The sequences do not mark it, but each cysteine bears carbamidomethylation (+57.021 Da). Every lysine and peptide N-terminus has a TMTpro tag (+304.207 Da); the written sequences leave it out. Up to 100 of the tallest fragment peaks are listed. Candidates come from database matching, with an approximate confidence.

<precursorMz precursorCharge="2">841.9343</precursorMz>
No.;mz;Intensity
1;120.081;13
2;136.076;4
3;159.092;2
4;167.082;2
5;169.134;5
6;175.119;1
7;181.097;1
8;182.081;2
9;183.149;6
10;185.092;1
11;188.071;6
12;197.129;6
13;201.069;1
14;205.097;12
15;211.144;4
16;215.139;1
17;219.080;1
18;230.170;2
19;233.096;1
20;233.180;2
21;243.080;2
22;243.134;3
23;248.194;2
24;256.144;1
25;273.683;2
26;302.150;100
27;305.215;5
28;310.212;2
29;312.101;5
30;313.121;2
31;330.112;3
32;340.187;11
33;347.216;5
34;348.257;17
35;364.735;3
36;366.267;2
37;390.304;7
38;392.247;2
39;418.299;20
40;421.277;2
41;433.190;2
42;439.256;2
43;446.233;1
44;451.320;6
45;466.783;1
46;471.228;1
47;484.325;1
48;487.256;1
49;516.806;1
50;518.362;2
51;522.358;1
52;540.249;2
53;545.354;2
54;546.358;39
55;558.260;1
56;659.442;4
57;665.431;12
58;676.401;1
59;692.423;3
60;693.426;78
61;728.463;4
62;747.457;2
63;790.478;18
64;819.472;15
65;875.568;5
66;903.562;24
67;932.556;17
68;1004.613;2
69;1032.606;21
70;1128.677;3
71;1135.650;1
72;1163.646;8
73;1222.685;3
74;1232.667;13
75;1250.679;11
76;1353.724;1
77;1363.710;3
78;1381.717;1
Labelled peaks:
m/z 205.097: y1 +W
m/z 302.150: y2 +P
m/z 433.190: y3 +M
m/z 418.299: b1 +I
m/z 546.358: b2 +Q
m/z 693.426: b3 +F
m/z 790.478: b4 +P
m/z 903.562: b5 +I
m/z 1032.606: b6 +E
m/z 1163.646: b7 +M
m/z 1250.679: b8 +S
m/z 1381.717: b9 +M
m/z 676.401: b3-NH3
m/z 1232.667: b8-H2O
m/z 1363.710: b9-H2O
m/z 390.304: a1
m/z 518.362: a2
m/z 665.431: a3
m/z 875.568: a5
m/z 1004.613: a6
m/z 1135.650: a7
m/z 1222.685: a8
m/z 1353.724: a9
m/z 183.149: int. PI-CO
m/z 201.069: int. MS-H2O
m/z 211.144: int. PI
m/z 215.139: int. IE-CO
m/z 219.080: int. MS
m/z 243.134: int. IE
m/z 340.187: int. PIE
m/z 471.228: int. PIEM
m/z 487.256: int. FPIE
m/z 558.260: int. PIEMS
m/z 120.081: Imm-F
m/z 159.092: Imm-W
m/z 305.215: tag ion
Top hit: IQFPIEMSMPW
Match probability: 99%
Theoretical neutral mass: 1681.8533 Da; Backbone bonds with an ion: 10 of 10; Observed mass: 1681.854 Da

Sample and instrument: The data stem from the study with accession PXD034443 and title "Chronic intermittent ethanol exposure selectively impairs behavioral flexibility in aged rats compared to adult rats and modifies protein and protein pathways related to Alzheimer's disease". Origin (species): Rattus norvegicus. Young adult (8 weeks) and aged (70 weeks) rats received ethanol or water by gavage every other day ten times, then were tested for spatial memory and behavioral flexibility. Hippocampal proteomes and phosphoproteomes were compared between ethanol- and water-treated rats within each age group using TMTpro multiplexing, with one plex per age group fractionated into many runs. Conditions of this sample: material: hippocampus; time: aged (70 weeks old at start); tmt mix: ethanol gavage and water gavage rats; fraction: 15. Proteins were proteolysed with trypsin. Acquisition was done on Q Exactive HF.